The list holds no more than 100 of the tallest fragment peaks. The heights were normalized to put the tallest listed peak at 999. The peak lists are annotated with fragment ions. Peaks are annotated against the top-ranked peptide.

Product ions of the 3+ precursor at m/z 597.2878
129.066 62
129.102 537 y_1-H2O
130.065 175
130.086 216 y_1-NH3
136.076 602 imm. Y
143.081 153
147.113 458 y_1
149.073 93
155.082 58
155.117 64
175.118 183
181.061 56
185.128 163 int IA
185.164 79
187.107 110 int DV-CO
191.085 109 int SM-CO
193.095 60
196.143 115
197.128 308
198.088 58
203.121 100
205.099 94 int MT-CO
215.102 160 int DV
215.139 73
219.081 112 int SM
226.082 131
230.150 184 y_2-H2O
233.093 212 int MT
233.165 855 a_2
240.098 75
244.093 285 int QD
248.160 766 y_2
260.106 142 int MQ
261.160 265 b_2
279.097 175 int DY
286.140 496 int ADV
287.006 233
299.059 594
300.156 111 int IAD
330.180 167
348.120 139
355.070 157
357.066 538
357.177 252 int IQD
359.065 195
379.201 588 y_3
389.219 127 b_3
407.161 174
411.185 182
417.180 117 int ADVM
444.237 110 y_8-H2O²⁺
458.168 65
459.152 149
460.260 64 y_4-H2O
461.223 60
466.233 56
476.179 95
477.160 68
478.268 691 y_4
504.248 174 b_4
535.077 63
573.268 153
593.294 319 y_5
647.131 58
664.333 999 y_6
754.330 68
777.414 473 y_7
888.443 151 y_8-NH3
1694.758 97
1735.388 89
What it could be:
1) FIQDYSMQIADVMTK (99%)
Modifications: none; Share of listed intensity explained: 66%; Cleavages seen: 10 of 14; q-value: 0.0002; Species: Priestia megaterium; Observed mass: 1788.842 Da; Residues whose order the peaks leave open: F1-I2, Y5-Q8

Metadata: The sample is from Priestia megaterium NBRC 15308 = ATCC 14581. Sample details: strain: NBRC 15308 (ATCC 14581). Digested with trypsin. Spectra from Q Exactive.